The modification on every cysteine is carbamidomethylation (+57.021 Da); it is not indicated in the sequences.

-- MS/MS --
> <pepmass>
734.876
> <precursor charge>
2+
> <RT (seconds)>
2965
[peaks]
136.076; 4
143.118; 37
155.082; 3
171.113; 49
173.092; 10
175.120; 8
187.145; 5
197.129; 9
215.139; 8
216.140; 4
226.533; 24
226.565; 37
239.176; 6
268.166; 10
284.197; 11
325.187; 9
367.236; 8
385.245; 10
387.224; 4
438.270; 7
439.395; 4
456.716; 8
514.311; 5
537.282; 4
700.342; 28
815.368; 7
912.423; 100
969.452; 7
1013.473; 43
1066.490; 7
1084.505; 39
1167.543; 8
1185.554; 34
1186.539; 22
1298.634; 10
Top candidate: AVLTATPDYAYGAR, 99%
Modified residues: none; Molecular formula: C66H101N17O21; Bond coverage: 9 of 13; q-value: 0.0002; Precursor neutral mass: 1467.737 Da
Peaks accounted for: 136.076 -> imm Y | 143.118 -> a2 | 155.082 -> TA-H2O internal | 171.113 -> b2 | 173.092 -> TA internal | 175.120 -> y1 | 187.145 -> LT-CO internal | 197.129 -> LT-H2O internal | 215.139 -> LT internal | 284.197 -> b3 | 367.236 -> b4-H2O | 385.245 -> b4 | 387.224 -> LTAT internal | 438.270 -> b5-H2O | 456.716 -> y8 2+ | 537.282 -> y5 | 700.342 -> y6 | 815.368 -> y7 | 912.423 -> y8 | 1013.473 -> y9 | 1066.490 -> y10-H2O | 1084.505 -> y10 | 1167.543 -> y11-H2O | 1185.554 -> y11 | 1298.634 -> y12

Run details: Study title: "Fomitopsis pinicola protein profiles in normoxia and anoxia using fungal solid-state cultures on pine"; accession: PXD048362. organism=Fomitopsis pinicola. The peptides result from digestion with trypsin. Spectrometer: Orbitrap Exploris 480.